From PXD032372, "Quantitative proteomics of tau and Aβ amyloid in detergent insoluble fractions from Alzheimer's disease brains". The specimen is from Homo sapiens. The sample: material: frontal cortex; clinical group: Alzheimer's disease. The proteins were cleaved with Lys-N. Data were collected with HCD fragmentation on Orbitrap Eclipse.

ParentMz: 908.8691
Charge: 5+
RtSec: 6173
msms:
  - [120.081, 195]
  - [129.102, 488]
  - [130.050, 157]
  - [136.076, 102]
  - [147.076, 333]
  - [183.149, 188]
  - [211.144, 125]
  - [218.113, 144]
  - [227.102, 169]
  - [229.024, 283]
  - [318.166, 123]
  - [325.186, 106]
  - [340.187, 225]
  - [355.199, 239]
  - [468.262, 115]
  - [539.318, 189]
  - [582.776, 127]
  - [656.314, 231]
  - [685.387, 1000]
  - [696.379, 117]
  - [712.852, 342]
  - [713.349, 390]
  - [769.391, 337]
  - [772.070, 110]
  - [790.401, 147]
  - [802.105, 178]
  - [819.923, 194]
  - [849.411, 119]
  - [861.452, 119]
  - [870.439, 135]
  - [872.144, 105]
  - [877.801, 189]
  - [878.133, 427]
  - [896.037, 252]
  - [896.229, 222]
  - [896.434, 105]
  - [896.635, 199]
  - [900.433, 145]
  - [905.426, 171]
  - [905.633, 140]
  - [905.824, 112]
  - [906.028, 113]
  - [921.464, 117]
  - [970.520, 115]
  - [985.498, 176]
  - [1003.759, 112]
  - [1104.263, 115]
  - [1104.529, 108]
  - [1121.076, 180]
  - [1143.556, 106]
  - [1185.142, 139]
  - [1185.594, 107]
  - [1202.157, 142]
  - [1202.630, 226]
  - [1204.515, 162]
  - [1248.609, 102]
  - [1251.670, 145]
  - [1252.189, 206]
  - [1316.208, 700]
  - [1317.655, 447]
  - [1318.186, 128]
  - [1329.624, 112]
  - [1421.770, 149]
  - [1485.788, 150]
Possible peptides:
1) KAFERC[+57.0215]SEGVFLLTTTPRPVIVEPLEQLDDEDGLPEKLAQ (very likely, 90%)
Modified residues: carbamidomethylation on C6
Elemental formula: C201H323N51O66S
Mass error: -2.5 ppm
Bond coverage: 15 of 39
Protein match: Splicing factor, proline- and glutamine-rich (SFPQ, P23246)
Position in protein: 426-465
Taxon: Homo sapiens
Stretches of unproven order: K1-V10, T16-I21, P24-E26, Q27-L28, D29-E31, D32-L34, P35-L38
Annotation: 685.387 y6, 1316.208 b23++, 878.133 b23+++ isotope, 713.349 y13-NH3++, 712.852 b12++, 769.391 b13++, 147.076 y1, 355.199 internal PEK, 656.314 b11++, 340.187 internal EPL, 120.081 immonium F, 819.923 b14++, 539.318 internal PEKLA, 877.801 b23+++, 183.149 internal PL-CO, 227.102 internal EP, 130.050 y1-NH3, 1485.788 b26++, 1251.670 b22++, 218.113 y2, 1202.157 b21++, 870.439 b15++, 582.776 b10++, 211.144 internal PL, 970.520 y9, 1329.624 y12